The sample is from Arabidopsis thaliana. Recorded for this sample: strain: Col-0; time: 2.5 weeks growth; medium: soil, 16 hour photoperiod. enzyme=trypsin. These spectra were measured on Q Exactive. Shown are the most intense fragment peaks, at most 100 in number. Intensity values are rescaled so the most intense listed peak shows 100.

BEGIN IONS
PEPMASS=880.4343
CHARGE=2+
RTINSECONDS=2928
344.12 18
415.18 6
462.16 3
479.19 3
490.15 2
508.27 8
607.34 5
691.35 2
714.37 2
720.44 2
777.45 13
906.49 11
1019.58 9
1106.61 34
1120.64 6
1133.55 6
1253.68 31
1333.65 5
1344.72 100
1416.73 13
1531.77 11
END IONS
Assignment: NNDYFSLEGLVDVFK
Assignment confidence: high, 99%
Chemical formula: C81H118N18O26; Calculated monoisotopic mass: 1758.8465 Da; Matched intensity: 51%; Bond coverage: 9 of 14; Order not shown by the fragments: V11-K15
Peak labels:
- y10+, 1106.61
- y11+, 1253.68
- b3+, 344.12
- y7+, 777.45
- y12+, 1416.73
- y8+, 906.49
- y13+, 1531.77
- y9+, 1019.58
- y5+, 607.34
- b4-NH3+, 490.15
- y6+, 720.44